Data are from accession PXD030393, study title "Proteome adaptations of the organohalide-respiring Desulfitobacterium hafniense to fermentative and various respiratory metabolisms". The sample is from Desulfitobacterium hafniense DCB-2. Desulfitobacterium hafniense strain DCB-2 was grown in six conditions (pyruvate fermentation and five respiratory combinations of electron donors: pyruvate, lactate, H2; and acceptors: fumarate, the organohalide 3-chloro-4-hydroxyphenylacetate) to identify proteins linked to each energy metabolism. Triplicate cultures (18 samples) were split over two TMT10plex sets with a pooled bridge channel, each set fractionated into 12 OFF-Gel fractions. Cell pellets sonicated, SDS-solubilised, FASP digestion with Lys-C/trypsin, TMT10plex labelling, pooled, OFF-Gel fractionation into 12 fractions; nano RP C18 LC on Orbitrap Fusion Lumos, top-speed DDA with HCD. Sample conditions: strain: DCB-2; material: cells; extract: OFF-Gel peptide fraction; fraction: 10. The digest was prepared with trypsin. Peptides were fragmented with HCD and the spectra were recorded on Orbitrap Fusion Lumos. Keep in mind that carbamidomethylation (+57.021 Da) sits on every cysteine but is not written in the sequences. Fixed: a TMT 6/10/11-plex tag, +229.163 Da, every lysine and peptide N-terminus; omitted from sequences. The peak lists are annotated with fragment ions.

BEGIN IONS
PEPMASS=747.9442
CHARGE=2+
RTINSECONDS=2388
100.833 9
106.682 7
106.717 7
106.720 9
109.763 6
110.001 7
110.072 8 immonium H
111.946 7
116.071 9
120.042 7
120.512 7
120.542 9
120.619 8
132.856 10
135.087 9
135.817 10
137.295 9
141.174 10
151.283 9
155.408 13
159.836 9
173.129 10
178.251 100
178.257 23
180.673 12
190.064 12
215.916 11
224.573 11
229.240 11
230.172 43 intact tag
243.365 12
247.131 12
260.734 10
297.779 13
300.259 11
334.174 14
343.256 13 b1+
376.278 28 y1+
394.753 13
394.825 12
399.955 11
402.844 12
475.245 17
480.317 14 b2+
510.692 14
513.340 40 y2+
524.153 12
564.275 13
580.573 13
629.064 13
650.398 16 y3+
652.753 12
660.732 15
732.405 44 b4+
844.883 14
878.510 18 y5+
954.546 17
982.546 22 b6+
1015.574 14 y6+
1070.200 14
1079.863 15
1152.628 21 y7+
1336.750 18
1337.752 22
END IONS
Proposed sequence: LHHDIHHK (confidence 99%)
Formula: C62[13C]8H109N19[15N]2O15
Calculated mass: 1493.8621 Da
Error: +7.8 ppm
Protein: Superoxide dismutase (Dhaf_1236, B8G178)
Position in protein: 26-33
Measured neutral mass: 1493.874 Da